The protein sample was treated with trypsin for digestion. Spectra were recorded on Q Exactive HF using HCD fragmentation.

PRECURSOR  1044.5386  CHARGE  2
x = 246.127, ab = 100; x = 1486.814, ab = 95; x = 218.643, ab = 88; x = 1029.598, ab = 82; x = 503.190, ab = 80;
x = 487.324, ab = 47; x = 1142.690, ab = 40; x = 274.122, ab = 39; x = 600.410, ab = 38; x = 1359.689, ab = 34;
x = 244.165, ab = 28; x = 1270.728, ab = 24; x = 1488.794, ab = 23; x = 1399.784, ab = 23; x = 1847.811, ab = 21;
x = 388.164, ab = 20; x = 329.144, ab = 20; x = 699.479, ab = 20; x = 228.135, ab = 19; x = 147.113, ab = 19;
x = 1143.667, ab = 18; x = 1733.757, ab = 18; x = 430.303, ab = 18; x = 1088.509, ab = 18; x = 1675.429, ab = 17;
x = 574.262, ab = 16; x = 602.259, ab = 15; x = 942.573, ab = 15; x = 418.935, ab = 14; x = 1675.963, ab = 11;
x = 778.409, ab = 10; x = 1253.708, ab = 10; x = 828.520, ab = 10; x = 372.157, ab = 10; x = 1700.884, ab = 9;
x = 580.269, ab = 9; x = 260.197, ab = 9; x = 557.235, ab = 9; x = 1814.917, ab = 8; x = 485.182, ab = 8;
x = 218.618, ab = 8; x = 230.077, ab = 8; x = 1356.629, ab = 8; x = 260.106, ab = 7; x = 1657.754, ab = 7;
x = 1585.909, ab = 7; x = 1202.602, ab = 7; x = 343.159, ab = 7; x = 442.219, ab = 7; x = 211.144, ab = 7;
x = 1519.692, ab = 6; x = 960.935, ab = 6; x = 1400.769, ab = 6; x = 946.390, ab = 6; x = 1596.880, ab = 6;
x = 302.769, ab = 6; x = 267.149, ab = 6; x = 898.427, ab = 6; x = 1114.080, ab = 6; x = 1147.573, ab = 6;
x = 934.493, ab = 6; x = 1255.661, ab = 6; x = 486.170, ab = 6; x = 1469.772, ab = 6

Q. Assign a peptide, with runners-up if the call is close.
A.
* C[+57.0215]INDVSEQISNEVLGGLLK: 99%

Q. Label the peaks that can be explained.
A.
ion	m/z
y1 +K	147.113
y2 +L	260.197
y4 +GL	430.303
y5 +G	487.324
y6 +L	600.410
y7 +V	699.479
y8 +E	828.520
y9 +N	942.573
y10 +S	1029.598
y11 +I	1142.690
y12 +Q	1270.728
y13 +E	1399.784
y14 +S	1486.814
y15 +V	1585.909
y16 +D	1700.884
b2 +C[+57.0215]I	274.122
b3 +N	388.164
b4 +D	503.190
b5 +V	602.259
b8 +SEQ	946.390
y12-NH3	1253.708
y14-NH3	1469.772
b4-H2O	485.182
b4-NH3	486.170
a2	246.127
a5	574.262
int(IN)	228.135
int(ND)	230.077
int(NDV)	329.144
int(IND)	343.159

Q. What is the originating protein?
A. Stretchin-Mlck, isoform U (Strn-Mlck, A0A0B4KG35), residues 2090 to 2108.

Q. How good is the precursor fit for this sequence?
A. Calculation gives m/z 1044.5357, hence an error of +2.8 ppm.